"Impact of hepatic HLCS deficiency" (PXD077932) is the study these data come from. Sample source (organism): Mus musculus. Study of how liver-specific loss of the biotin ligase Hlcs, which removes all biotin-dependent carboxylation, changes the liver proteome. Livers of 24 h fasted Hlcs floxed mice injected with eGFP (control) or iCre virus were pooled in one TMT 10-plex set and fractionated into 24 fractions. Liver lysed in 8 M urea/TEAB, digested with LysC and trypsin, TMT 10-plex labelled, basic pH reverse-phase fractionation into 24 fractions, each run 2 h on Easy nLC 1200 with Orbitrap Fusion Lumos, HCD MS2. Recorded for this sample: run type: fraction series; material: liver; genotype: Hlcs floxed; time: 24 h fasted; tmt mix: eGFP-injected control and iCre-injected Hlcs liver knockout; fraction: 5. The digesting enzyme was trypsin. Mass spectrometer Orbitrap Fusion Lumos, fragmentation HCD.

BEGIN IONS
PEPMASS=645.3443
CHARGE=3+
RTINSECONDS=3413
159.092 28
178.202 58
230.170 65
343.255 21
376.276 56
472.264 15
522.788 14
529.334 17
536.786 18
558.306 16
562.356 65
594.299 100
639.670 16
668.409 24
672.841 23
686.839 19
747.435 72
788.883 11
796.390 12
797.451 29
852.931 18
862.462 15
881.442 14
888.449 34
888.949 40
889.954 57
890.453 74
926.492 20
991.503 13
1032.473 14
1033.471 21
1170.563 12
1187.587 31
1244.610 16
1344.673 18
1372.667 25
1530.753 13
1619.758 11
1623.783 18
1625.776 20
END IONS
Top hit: [TMT6plex]-LWREEEDGQWK[TMT6plex]
Conf.: 99%
Modifications: a TMT 6/10/11-plex tag on the N-terminus and a TMT 6/10/11-plex tag on K11 | Chemical formula: C82[13C]8H134N20[15N]2O25 | Intensity explained: 61% | Residues the ladder does not order: R3-E5
Annotated peaks: {"159.092": "W immonium", "230.170": "tag ion", "343.255": "b1", "376.276": "y1", "472.264": "b5²⁺", "529.334": "b2", "536.786": "b6²⁺", "562.356": "y2", "594.299": "b7²⁺", "639.670": "precursor-NH3³⁺", "668.409": "b3-NH3", "686.839": "b9²⁺", "747.435": "y4", "796.390": "y10²⁺", "797.451": "b4-NH3", "862.462": "y5", "926.492": "b5-NH3", "991.503": "y6", "1170.563": "b7-NH3", "1187.587": "b7", "1244.610": "b8", "1344.673": "a9", "1372.667": "b9"}